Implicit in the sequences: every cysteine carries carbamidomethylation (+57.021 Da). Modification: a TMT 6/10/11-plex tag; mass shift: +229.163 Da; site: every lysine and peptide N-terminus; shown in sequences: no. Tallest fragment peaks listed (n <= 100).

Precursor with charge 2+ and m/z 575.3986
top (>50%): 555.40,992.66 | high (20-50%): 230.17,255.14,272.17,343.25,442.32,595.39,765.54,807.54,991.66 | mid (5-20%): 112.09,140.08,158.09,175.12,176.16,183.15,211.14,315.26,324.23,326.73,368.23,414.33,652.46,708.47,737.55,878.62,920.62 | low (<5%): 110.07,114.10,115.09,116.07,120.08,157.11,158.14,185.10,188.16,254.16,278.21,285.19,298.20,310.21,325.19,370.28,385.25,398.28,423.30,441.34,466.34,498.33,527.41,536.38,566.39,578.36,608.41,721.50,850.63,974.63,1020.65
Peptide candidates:
  LVLPILPR: 0.99
Mods: only the fixed ones
Calculated monoisotopic mass: 1148.7848 Da
Precursor error: -1.9 ppm
Explained intensity: 70%
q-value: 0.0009
Source protein: Phorbol-ester/DAG-type domain-containing protein (NEMVEDRAFT_v1g248060, A7SY99)
Location: 92-99
Measured neutral mass: 1148.783 Da
Order not fixed by the main ion series: none
Fragment matches:
112.09  imm(R-NH3)
157.11  y1-H2O+
158.09  y1-NH3+
175.12  y1+
183.15  int. LP-CO
211.14  int. LP
230.17  whole tag
254.16  y2-H2O+
255.14  y2-NH3+
272.17  y2+
298.20  y5++
310.21  int. VLP
315.26  a1+
324.23  int. LPI
343.25  b1+
368.23  y3-NH3+
385.25  y3+
414.33  a2+
423.30  int. VLPI
442.32  b2+
498.33  y4+
527.41  a3+
555.40  b3+
566.39  parent-H2O++
578.36  y5-NH3+
595.39  y5+
652.46  b4+
708.47  y6+
737.55  a5+
765.54  b5+
807.54  y7+
850.63  a6+
878.62  b6+

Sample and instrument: Species: Nematostella vectensis. Experimental condition: material: decellularized mesoglea (extracellular matrix). Proteolysis was carried out with trypsin. Tandem mass spectra were obtained on Q Exactive.